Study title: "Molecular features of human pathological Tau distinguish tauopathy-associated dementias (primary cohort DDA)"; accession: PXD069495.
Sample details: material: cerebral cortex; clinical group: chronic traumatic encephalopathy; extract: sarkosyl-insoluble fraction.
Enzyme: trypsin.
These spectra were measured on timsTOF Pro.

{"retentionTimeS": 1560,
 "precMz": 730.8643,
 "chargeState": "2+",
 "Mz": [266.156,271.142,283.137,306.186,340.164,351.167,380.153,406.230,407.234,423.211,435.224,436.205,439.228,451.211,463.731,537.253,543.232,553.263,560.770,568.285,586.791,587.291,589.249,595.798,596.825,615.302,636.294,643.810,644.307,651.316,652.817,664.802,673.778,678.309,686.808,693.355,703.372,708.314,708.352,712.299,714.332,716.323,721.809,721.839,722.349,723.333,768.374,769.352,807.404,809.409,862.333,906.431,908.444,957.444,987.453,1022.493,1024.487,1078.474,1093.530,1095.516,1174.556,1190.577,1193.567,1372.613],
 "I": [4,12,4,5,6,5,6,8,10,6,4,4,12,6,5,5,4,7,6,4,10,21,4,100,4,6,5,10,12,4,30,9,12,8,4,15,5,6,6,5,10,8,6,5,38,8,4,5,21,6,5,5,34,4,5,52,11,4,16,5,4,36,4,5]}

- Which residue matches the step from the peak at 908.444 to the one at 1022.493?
  For a gap of 114.049, the match is asparagine (N), with residue mass 114.043.

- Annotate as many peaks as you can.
  y4: 406.230
y6: 693.355
y7: 807.404
y8: 908.444
y9: 1022.493
y10: 1093.530
y11: 1190.577
y11 2+: 595.798
y12 2+: 652.817
b3: 271.142
b5: 439.228
b6: 553.263
b8: 768.374
y11-H2O 2+: 586.791
y11-NH3 2+: 587.291
y12-H2O 2+: 643.810
y12-NH3 2+: 644.307
b4-NH3: 351.167
parent-NH3 2+: 722.349
internal GNPA: 340.164

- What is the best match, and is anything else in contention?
  VGNPANTNC[Propionamide]LTASK (99%)

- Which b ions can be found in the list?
  b3, b5, b6 and b8.

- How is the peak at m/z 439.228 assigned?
  m/z 439.228 is assigned as b5, that is, the first 5 residues (VGNPA), charge 1+.

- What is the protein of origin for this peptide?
  Malate dehydrogenase, cytoplasmic (MDH1, P40925), residues 129 to 142.